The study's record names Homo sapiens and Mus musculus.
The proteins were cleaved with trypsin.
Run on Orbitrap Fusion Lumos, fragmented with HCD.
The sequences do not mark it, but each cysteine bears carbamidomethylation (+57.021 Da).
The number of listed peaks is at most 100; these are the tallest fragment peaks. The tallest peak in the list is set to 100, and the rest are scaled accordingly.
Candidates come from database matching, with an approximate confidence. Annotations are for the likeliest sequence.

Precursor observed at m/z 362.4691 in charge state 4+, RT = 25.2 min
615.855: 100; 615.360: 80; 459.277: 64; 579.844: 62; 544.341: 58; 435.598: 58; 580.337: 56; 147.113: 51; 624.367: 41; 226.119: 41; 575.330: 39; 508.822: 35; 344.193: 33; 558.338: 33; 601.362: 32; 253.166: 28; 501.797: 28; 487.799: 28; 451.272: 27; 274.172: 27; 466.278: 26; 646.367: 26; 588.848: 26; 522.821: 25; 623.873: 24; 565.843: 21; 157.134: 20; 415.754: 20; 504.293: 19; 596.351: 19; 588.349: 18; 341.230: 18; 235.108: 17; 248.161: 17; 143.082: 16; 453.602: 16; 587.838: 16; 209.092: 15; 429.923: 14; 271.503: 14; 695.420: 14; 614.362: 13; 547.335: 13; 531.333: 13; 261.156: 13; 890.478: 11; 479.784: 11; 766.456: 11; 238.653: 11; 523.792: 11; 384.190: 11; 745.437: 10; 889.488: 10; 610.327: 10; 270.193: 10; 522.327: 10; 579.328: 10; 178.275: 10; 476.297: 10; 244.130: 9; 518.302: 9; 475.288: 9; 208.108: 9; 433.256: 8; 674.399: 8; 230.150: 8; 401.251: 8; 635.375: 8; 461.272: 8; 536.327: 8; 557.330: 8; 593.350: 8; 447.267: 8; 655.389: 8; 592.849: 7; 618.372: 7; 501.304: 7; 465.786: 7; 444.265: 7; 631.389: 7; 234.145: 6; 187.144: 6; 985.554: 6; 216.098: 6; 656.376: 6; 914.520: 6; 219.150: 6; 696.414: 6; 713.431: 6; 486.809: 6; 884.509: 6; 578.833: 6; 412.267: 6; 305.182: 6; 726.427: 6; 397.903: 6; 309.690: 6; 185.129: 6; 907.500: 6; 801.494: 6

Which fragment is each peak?
143.082 (b2), 147.113 (y1), 244.130 (y2-NH3), 261.156 (y2), 341.230 (internal ALR), 397.903 (y10+++), 401.251 (y7++), 412.267 (b4), 433.256 (internal LRY), 435.598 (y11+++), 459.277 (y12+++), 475.288 (y4), 504.293 (internal ALRY), 518.302 (y9++), 547.335 (a5), 575.330 (b5), 587.838 (y10-NH3++), 596.351 (y10++), 614.362 (y5-NH3), 618.372 (a6), 631.389 (y5), 646.367 (b6), 713.431 (y6-NH3), 801.494 (y7)

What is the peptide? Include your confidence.
AALRYAAVRTLNK
P(correct): 99%

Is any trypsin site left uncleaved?
2 found, after R4 and R9.

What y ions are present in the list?
y1, y2, y4, y5, y7, y9, y10, y11 and y12.